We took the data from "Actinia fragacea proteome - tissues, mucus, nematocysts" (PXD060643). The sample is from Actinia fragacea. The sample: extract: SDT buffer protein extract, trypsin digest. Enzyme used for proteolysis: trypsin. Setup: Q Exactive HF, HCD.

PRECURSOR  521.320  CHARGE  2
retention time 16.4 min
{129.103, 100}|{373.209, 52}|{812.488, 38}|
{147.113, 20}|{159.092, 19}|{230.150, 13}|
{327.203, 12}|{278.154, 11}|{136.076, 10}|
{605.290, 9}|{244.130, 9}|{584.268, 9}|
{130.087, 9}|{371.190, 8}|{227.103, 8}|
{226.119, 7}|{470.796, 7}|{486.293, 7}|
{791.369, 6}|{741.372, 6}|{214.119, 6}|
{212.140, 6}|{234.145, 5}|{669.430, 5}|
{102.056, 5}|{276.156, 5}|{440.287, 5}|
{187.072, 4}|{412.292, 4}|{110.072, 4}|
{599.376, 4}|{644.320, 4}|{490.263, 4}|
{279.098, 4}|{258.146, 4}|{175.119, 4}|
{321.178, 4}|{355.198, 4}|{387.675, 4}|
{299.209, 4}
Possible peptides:
* TKGGVLLPEK - 99%
Molecular formula: C47H84N12O14
Calculated mass: 1040.6230 Da
Matched intensity: 66%
Backbone bonds with an ion: 7 of 9
From protein: 10 kDa heat shock protein, mitochondrial (LOC116296732, A0A6P8I6K1)
Neutral mass: 1040.625 Da
Residues the ladder does not order: G3-V5
Ions assigned: 147.113 is y1 +K, 276.156 is y2 +E, 373.209 is y3 +P, 486.293 is y4 +L, 599.376 is y5 +L, 812.488 is y8 +GGV, 470.796 is y9²⁺ +K, 230.150 is b2 +TK, 669.430 is b7, 129.103 is y1-H2O, 130.087 is y1-NH3, 258.146 is y2-H2O, 355.198 is y3-H2O, 212.140 is b2-H2O, 214.119 is int(GGV), 327.203 is int(GGVL), 102.056 is imm. E